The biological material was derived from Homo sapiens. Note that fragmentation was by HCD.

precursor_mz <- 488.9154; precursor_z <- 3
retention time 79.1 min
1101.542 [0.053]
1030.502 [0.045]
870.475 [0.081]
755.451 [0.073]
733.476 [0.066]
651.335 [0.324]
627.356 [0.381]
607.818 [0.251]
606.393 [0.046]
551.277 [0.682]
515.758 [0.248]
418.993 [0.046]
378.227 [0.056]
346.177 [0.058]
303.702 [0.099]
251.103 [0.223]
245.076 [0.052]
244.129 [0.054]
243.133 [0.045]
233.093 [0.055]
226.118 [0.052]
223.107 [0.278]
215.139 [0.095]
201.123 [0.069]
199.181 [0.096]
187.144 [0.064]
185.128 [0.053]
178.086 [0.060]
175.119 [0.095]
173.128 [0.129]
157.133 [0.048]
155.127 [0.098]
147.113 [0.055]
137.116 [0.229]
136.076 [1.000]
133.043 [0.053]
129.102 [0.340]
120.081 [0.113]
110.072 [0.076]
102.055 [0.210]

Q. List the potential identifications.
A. YSIAC[+57.0215]DKPQQVR
ID confidence: confident

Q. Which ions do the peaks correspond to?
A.
* 133.043 = imm. C(cam)
* 136.076 = imm. Y
* 157.133 = int. IA-CO
* 173.128 = int. SI-CO
* 175.119 = y1
* 185.128 = int. IA
* 201.123 = int. SI
* 223.107 = a2
* 226.118 = int. PQ
* 233.093 = b2-H2O
* 244.129 = int. DK
* 251.103 = b2
* 346.177 = b3-H2O
* 378.227 = y6(2+)
* 515.758 = y8(2+)
* 551.277 = y9(2+)
* 607.818 = y10(2+)
* 627.356 = y5
* 651.335 = y11(2+)
* 755.451 = y6
* 870.475 = y7
* 1030.502 = y8
* 1101.542 = y9

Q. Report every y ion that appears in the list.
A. y1, y5, y6, y7, y8, y9, y10 and y11.